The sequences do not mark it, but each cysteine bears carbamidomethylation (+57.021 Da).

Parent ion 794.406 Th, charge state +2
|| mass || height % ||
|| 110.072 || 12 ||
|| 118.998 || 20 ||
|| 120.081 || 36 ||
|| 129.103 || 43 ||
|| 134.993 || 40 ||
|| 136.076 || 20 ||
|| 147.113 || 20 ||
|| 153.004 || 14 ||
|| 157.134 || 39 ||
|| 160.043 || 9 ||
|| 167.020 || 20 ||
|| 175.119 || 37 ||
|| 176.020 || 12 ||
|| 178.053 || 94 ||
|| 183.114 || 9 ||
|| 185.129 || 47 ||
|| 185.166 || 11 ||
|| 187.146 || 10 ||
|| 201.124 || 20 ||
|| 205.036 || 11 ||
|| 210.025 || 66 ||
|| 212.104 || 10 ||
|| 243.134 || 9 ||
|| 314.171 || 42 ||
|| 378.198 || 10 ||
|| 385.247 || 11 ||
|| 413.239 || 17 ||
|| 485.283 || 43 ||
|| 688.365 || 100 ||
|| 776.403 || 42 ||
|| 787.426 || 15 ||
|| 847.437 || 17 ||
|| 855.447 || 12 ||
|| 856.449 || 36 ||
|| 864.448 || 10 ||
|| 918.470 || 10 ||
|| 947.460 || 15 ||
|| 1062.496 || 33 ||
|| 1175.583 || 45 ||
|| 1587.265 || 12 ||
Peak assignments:
y1	147.11
y4	378.20
y7	688.37
y8	787.43
y9	947.46
y10	1062.50
y11	1175.58
b2	185.13
b3	314.17
b4	413.24
y1-H2O	129.10
a2	157.13
a4	385.25
Candidate: ALEVLDCVPNVSGSK - 0.99
Modified residues: only the fixed ones
Calculated mass: 1586.7974 Da
Intensity explained: 41%
Bonds covered: 9 of 14
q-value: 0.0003
Species: Saccharomyces cerevisiae
Order not fixed by the main ion series: A1-L2, P9-V11, S12-S14

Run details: Species listed for the study: Chlamydomonas reinhardtii and Saccharomyces cerevisiae. The sample: material: cell lysate; medium: full medium with 2% glucose; extract: GFP-Trap co-immunoprecipitation, on-bead tryptic digest. For digestion, trypsin was used. Acquired on Q Exactive HF. Processing: isotope clusters collapsed and converted to charge 1; other peaks left as measured.